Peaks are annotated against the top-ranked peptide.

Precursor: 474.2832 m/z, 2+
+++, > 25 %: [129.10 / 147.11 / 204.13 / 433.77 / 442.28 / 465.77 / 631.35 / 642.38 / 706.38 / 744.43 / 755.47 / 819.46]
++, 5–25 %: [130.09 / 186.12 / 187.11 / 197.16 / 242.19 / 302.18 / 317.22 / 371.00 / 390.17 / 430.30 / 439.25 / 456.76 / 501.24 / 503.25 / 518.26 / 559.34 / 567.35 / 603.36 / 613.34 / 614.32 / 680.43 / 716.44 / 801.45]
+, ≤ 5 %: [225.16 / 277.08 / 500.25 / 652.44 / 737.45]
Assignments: 129.10: y1-H2O | 204.13: y2 | 442.28: p-CH4SO 2+ | 465.77: p-NH3 2+ | 819.46: y7 | 755.47: y7-CH4SO | 706.38: y6 | 631.35: b5 | 147.11: y1 | 642.38: y6-CH4SO | 744.43: b6 | 186.12: y2-H2O | 317.22: y3 | 390.17: internal-LM[Oxidation]E | 130.09: y1-NH3 | 503.25: internal-LM[Oxidation]EI | 716.44: a6 | 801.45: b7 | 518.26: b4 | 559.34: y5 | 603.36: a5 | 680.43: b6-CH4SO | 614.32: b5-NH3 | 430.30: y4 | 567.35: b5-CH4SO | 242.19: b2 | 187.11: y2-NH3 | 613.34: b5-H2O | 501.24: b4-NH3 | 277.08: internal-M[Oxidation]E | 737.45: b7-CH4SO | 225.16: b2-NH3 | 500.25: b4-H2O
Likeliest peptide: KLM[Oxidation]EIIGK
Chance of being right: 99%
Modified residues: oxidation on M3; Formula: C42H78N10O12S; Calculated monoisotopic mass: 946.5521 Da; Mass error: -0.3 ppm; Share of listed intensity explained: 92%; Organism: Homo sapiens; Observed mass: 946.552 Da; Order not fixed by the main ion series: none

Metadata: The analysed material came from Homo sapiens. Peptides were generated by digestion with trypsin. Fragmented by HCD.